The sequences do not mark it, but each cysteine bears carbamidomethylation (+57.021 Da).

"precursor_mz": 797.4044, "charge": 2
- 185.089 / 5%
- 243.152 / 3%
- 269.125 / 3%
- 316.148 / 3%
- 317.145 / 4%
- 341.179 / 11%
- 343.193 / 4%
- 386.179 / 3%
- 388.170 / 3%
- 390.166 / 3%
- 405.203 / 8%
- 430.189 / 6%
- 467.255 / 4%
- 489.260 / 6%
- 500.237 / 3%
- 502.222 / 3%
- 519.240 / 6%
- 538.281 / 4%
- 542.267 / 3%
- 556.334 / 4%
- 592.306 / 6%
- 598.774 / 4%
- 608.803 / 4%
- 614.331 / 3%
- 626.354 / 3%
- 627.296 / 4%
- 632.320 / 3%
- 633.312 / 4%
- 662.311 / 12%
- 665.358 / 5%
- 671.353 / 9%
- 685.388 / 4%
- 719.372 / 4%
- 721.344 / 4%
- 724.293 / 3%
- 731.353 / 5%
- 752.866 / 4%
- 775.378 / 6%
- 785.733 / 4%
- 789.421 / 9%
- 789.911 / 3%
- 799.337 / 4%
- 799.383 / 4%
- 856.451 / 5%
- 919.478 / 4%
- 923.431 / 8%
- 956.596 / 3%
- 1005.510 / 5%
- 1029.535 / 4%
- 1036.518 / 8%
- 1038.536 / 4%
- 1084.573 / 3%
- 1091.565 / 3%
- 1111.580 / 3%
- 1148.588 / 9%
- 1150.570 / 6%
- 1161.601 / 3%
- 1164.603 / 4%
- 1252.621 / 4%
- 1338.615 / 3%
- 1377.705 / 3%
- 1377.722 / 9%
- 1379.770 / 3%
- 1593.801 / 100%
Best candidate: TDVNKIEEFLEEK
Estimated probability: 0.90
Chemical formula: C70H112N16O26; Calculated mass: 1592.7934 Da; Mass error: +0.6 ppm; Intensity explained: 39%; Backbone bonds with an ion: 7 of 12; Organism: Mus musculus; Observed mass: 1592.794 Da; Residues the ladder does not order: T1-D2, F9-L10, E11-K13
Matched peaks:
- 185.089 / 5% n/a
- 243.152 / 3% n/a
- 269.125 / 3% n/a
- 316.148 / 3% b3
- 317.145 / 4% n/a
- 341.179 / 11% n/a
- 343.193 / 4% n/a
- 386.179 / 3% n/a
- 388.170 / 3% y3-NH3
- 390.166 / 3% n/a
- 405.203 / 8% y3
- 430.189 / 6% b4
- 467.255 / 4% n/a
- 489.260 / 6% n/a
- 500.237 / 3% n/a
- 502.222 / 3% n/a
- 519.240 / 6% n/a
- 538.281 / 4% n/a
- 542.267 / 3% n/a
- 556.334 / 4% n/a
- 592.306 / 6% n/a
- 598.774 / 4% n/a
- 608.803 / 4% n/a
- 614.331 / 3% n/a
- 626.354 / 3% n/a
- 627.296 / 4% n/a
- 632.320 / 3% n/a
- 633.312 / 4% n/a
- 662.311 / 12% n/a
- 665.358 / 5% y5
- 671.353 / 9% n/a
- 685.388 / 4% n/a
- 719.372 / 4% n/a
- 721.344 / 4% n/a
- 724.293 / 3% n/a
- 731.353 / 5% n/a
- 752.866 / 4% n/a
- 775.378 / 6% n/a
- 785.733 / 4% n/a
- 789.421 / 9% n/a
- 789.911 / 3% n/a
- 799.337 / 4% n/a
- 799.383 / 4% n/a
- 856.451 / 5% n/a
- 919.478 / 4% n/a
- 923.431 / 8% y7
- 956.596 / 3% n/a
- 1005.510 / 5% n/a
- 1029.535 / 4% n/a
- 1036.518 / 8% y8
- 1038.536 / 4% n/a
- 1084.573 / 3% n/a
- 1091.565 / 3% n/a
- 1111.580 / 3% n/a
- 1148.588 / 9% n/a
- 1150.570 / 6% n/a
- 1161.601 / 3% n/a
- 1164.603 / 4% y9
- 1252.621 / 4% n/a
- 1338.615 / 3% n/a
- 1377.705 / 3% n/a
- 1377.722 / 9% y11
- 1379.770 / 3% n/a
- 1593.801 / 100% p

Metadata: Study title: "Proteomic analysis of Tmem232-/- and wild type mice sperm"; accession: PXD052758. Sampled organism(s): Mus musculus. Conditions of this sample: material: sperm from caudal epididymis; time: 8 weeks old; multiplexed genotypes: Tmem232 knockout and wild type. Enzyme: trypsin. Mass spectrometer used: timsTOF Pro. The software merged each recognised isotope cluster into one peak at charge 1.